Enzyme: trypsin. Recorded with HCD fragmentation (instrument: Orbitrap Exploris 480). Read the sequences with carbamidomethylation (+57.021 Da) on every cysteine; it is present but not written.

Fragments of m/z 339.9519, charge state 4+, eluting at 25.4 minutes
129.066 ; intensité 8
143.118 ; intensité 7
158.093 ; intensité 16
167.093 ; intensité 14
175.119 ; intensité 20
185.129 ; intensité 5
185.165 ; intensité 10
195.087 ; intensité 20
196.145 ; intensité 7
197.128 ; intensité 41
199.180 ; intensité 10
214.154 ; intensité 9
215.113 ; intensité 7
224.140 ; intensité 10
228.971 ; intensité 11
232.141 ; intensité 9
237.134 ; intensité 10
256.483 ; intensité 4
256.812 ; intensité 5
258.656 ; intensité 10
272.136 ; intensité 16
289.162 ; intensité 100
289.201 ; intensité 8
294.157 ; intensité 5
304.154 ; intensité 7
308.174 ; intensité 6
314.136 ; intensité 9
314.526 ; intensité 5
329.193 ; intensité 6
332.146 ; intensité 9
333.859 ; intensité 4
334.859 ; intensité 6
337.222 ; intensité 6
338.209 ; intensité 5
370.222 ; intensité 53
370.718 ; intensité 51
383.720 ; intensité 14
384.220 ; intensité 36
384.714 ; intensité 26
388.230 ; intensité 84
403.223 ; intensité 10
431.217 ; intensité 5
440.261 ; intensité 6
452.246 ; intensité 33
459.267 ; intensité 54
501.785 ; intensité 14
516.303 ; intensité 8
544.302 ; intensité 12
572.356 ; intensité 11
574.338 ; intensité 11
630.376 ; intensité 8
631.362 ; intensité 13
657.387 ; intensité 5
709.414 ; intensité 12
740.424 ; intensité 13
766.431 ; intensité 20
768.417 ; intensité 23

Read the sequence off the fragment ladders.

The precursor appears at m/z 339.9519 with charge 4+; its neutral mass is 1355.778 Da.

Stepping through the y ions from the C-terminus, beginning from water plus a proton (19.018):
y1 175.119: +156.101 = R
y2 232.141: +57.022 = G
y3 289.162: +57.021 = G
y4 388.230: +99.068 = V
y5 459.267: +71.037 = A
y6 572.356: +113.089 = L/I
y7 709.414: +137.058 = H
y8 766.431: +57.017 = G
Delta (MH+ - last y): 590.35 = a gap that this step does not resolve

Together the steps give {590.35}GHLAVGGR, with each open stretch written as its mass. Mass does not tell L from I, so L stands for either.

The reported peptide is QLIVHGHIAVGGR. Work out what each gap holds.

QLIVH accounts for the 590.35 gap (calc. 590.354).
Calculated mass 1355.779 Da; observed 1355.778 Da.

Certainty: 0.99
Peak assignments:
| m/z | ion |
|---|---|
| 158.093 | y1-NH3 |
| 167.093 | HG-CO internal |
| 175.119 | y1 |
| 185.129 | IA internal |
| 195.087 | HG internal |
| 214.154 | a2 |
| 215.113 | y2-NH3 |
| 224.140 | b2-H2O |
| 232.141 | y2 |
| 237.134 | VH internal |
| 272.136 | y3-NH3 |
| 289.162 | y3 |
| 294.157 | VHG internal |
| 308.174 | GHI internal |
| 332.146 | HGH internal |
| 334.859 | y10+++ |
| 337.222 | b3-H2O |
| 338.209 | b3-NH3 |
| 370.222 | y4-H2O |
| 383.720 | y8++ |
| 384.220 | b7-H2O++ |
| 384.714 | b7-NH3++ |
| 388.230 | y4 |
| 431.217 | VHGH internal |
| 452.246 | y9++ |
| 459.267 | y5 |
| 501.785 | y10++ |
| 572.356 | y6 |
| 574.338 | b5-NH3 |
| 630.376 | b6-H2O |
| 631.362 | b6-NH3 |
| 709.414 | y7 |
| 766.431 | y8 |
| 768.417 | b7-NH3 |